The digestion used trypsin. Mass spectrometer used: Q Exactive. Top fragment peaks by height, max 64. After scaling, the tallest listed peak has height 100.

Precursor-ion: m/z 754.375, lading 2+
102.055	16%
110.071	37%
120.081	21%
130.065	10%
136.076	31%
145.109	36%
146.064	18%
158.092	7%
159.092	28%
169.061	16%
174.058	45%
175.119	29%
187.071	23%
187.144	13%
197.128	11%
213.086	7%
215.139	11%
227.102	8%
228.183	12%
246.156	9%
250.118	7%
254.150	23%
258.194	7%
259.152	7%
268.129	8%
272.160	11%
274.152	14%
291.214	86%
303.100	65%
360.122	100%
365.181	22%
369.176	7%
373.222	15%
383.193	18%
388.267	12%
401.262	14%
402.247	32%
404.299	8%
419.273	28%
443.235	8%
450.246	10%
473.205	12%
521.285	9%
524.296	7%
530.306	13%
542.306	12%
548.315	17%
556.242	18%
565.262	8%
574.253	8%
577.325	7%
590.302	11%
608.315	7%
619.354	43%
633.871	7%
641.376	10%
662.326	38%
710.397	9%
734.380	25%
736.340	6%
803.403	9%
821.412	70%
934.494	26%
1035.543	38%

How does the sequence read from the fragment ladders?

The 2+ precursor ion, m/z 754.375, has neutral mass 1506.735 Da.

y series (read from the C-terminus; start 19.018, water plus a proton):
y1 291.214: +272.196 = K(+144.10)
y2 419.273: +128.059 = Q
y3 548.315: +129.042 = E
y4 619.354: +71.039 = A
y5 734.380: +115.026 = D
y6 821.412: +87.032 = S
y7 934.494: +113.082 = L/I
y8 1035.543: +101.049 = T
Step from the last y ion to MH+: 472.20 = residues not identified by this step

b series (read from the N-terminus; start 1.007, a proton):
b1 174.058: +173.051 = M with the terminal +42.01
b2 303.100: +129.042 = E
b3 360.122: +57.022 = G
b4 473.205: +113.083 = L/I
b5 574.253: +101.048 = T

Result: (+42.01)-MEGLTLSDAEQK(+144.10), 1506.736 Da (calculated). The mass differences alone cannot distinguish L from I.

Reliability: 0.99
Matched peaks: imm E (102.055) | intact tag (145.109) | a1 (146.064) | internal-EG-H2O (169.061) | b1 (174.058) | internal-EG (187.071) | internal-LT-CO (187.144) | internal-LT-H2O (197.128) | internal-LT (215.139) | internal-GLT-H2O (254.150) | internal-GLT (272.160) | y1 (291.214) | b2 (303.100) | b3 (360.122) | y2-H2O (401.262) | y2-NH3 (402.247) | y2 (419.273) | b4 (473.205) | y3-H2O (530.306) | y3 (548.315) | b5-H2O (556.242) | b5 (574.253) | y4 (619.354) | y5 (734.380) | y6-H2O (803.403) | y6 (821.412) | y7 (934.494) | y8 (1035.543)